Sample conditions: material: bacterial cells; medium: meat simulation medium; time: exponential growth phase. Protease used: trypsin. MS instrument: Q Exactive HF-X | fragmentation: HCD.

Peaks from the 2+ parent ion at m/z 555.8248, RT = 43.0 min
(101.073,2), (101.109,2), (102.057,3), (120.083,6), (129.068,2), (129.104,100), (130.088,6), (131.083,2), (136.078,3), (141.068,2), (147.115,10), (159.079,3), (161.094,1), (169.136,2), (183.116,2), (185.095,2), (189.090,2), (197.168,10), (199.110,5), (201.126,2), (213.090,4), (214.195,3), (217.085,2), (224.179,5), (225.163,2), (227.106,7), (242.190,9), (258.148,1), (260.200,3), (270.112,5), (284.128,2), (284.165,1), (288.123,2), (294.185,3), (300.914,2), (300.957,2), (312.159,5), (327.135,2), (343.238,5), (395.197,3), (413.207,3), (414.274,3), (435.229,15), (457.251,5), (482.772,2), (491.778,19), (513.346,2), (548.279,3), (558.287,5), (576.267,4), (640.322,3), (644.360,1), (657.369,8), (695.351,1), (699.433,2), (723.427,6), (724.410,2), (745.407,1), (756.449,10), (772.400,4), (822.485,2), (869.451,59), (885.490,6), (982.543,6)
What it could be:
1) KIPDVTYFK (90%)
Mods: none
Chemical formula: C54H83N11O14
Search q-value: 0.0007
Source protein: Diacylglycerol kinase family lipid kinase (RAK27_05590, A0AAW9K314)
Protein positions: 248-256
Protein's organism: Carnobacterium maltaromaticum
Stretches of unproven order: V5-T6
Annotation: a1 101.109, Imm-F 120.083, y1-H2O 129.104, y1-NH3 130.088, Imm-Y 136.078, y1 147.115, a2 214.195, b2-H2O 224.179, b2-NH3 225.163, b2 242.190, y2 294.185, internal PDV 312.159, internal PDVT 413.207, y7^2 435.229, y3 457.251, b8^2 482.772, y5 657.369, y6 772.400, y7 869.451, y8 982.543
Likely also present: GAPEGWVAPVK/2 at m/z 555.81, with b2 129.068, y3 343.238, y4 414.274, y5 513.346, y6 699.433, y7 756.449, y8 885.490